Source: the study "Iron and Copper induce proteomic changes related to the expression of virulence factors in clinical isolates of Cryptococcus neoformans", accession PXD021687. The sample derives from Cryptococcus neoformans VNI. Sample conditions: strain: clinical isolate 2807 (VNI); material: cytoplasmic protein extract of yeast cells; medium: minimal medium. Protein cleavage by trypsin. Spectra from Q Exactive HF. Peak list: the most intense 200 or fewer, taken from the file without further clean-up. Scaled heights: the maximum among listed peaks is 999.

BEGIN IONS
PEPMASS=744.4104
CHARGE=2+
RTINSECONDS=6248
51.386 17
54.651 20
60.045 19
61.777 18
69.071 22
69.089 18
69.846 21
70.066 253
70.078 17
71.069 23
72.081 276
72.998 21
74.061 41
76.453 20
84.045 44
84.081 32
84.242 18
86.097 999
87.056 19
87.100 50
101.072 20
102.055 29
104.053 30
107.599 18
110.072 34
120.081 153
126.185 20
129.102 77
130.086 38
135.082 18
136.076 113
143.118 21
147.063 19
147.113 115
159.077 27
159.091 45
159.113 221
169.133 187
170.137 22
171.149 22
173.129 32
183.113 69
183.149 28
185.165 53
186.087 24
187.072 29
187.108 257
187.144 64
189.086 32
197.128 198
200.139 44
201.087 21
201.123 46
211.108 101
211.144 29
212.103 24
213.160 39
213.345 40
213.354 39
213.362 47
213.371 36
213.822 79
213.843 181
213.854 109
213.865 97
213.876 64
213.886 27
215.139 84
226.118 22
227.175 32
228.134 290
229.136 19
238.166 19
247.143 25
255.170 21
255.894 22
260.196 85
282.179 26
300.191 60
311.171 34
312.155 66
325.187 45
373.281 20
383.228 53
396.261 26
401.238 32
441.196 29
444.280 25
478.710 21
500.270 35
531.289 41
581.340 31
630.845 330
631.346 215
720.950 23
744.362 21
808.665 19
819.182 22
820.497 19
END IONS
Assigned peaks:
* 147.11 = y1 +K
* 260.20 = y2 +I
* 373.28 = y3 +I
* 820.50 = y7
* 630.85 = y11²⁺
* 228.13 = b2 +LN
* 325.19 = b3 +P
* 129.10 = y1-H2O
* 130.09 = y1-NH3
* 211.11 = b2-NH3
* 200.14 = a2
* 159.08 = internal EG-CO
* 169.13 = internal PV-CO
* 187.07 = internal EG
* 197.13 = internal PV
* 212.10 = internal NP
* 227.18 = internal II
* 311.17 = internal NPV
* 312.16 = internal PVD
* 441.20 = internal PVDE
* 70.07 = imm(P)
* 72.08 = imm(V)
* 84.05 = imm(E-H2O)
* 84.08 = imm(K-NH3)
* 86.10 = imm(L/I)
* 87.06 = imm(N)
* 102.06 = imm(E)
* 136.08 = imm(Y)
* 71.07 = imm(P)+i
* 87.10 = imm(L/I)+i
* 170.14 = internal PV-CO+i
* 229.14 = b2+i
* 631.35 = y11²⁺+i
Hits:
  LNPVDEGINYIIK [98%]
PTMs: none | Monoisotopic mass: 1486.8031 Da | Share of listed intensity explained: 57% | Observed mass: 1486.806 Da
Likely interfering peptide: SVITYGPSSSISLEIIHSPLK, 3+, precursor 743.41. Ions: b2 187.11, b3 300.19, b4 401.24, y4 444.28, y5 581.34